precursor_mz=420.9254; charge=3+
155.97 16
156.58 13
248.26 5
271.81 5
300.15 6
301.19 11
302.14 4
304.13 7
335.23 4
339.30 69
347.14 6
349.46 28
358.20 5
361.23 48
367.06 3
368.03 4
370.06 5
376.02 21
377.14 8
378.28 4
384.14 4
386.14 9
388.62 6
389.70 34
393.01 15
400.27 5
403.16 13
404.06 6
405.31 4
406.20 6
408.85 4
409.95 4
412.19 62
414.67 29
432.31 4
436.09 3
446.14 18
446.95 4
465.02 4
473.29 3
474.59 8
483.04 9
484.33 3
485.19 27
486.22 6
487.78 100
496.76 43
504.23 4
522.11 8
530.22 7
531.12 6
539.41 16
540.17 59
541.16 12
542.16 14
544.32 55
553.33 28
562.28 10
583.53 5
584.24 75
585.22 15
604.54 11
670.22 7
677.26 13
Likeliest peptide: (+229.16)-GVVVHGLTLH, confident, 99%
Modified residues: a TMT 6/10/11-plex tag on the N-terminus
Elemental formula: C55[13C]4H98N15[15N]O14
Calculated mass: 1259.7553 Da
Mass error: -0.7 ppm
Cleavages seen: 9 of 9
Protein: Kinesin-like protein KIF18A (KIF18A, Q8NI77)
Labelled peaks:
155.97 → y1
370.06 → y3
483.04 → y4
540.17 → y5
677.26 → y6
339.30 → y6(2+)
388.62 → y7(2+)
487.78 → y9(2+)
386.14 → b2
485.19 → b3
584.24 → b4
361.23 → b5(2+)
389.70 → b6(2+)
446.14 → b7(2+)
496.76 → b8(2+)
553.33 → b9(2+)
544.32 → b9-H2O(2+)
358.20 → a2
486.22 → b3 isotope
541.16 → y5 isotope
585.22 → b4 isotope

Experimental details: Sample: Homo sapiens. The sample: strain: WM3918; material: melanoma cells; genotype: CRKL overexpression; extract: anti-V5 immunoprecipitation; multiplexed groups: V5-tagged CRKL bait (6 replicates) and untagged CRKL control (5 replicates). Cleavage enzyme: trypsin. The peptide ions were fragmented by CID; the mass spectrometer was Orbitrap Fusion Lumos. The fragment scans are low resolution (about ±0.5 m/z).